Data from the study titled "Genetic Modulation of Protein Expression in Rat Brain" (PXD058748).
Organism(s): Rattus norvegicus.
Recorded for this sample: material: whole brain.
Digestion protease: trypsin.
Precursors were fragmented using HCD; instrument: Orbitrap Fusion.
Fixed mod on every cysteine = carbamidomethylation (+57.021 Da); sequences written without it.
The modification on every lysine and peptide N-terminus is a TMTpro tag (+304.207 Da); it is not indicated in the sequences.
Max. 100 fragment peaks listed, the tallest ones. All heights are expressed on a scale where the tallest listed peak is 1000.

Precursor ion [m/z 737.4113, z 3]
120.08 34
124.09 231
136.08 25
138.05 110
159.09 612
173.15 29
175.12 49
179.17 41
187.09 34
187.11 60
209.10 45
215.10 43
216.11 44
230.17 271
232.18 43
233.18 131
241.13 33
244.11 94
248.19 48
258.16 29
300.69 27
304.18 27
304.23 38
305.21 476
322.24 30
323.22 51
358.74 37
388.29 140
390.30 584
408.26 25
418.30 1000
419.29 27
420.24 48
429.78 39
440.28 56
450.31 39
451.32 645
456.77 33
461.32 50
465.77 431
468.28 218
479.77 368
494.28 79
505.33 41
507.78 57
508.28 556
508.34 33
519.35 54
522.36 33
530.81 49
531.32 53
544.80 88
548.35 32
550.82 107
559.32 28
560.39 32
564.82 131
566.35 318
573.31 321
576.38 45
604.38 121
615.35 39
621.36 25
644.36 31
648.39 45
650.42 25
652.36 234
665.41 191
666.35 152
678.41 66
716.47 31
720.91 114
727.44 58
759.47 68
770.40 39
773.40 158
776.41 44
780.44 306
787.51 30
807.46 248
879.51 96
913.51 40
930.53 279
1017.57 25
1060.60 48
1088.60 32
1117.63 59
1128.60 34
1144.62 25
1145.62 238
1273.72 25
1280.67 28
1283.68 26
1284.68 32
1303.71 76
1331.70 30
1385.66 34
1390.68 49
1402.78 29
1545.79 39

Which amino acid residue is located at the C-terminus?
Lysine [K].

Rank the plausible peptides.
RSPVADSAGWVDVDK - good, 90%

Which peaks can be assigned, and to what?
159.09 is imm. W, 305.21 is tag ion, 408.26 is b5++, 451.32 is y1, 456.77 is b6-H2O++, 461.32 is b1, 465.77 is b6++, 531.32 is b2-NH3, 544.80 is b8++, 548.35 is b2, 566.35 is y2, 573.31 is b9++, 648.39 is y3-NH3, 665.41 is y3, 666.35 is b10++, 727.44 is b4-NH3, 773.40 is b12++, 780.44 is y4, 879.51 is y5, 913.51 is b6-NH3, 930.53 is b6, 1017.57 is b7, 1060.60 is a8, 1088.60 is b8, 1117.63 is a9, 1128.60 is b9-NH3, 1145.62 is b9, 1280.67 is y9, 1303.71 is a10, 1331.70 is b10, 1545.79 is b12

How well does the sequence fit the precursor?
Compared with the calculated m/z (737.4069), the error amounts to +6.0 ppm.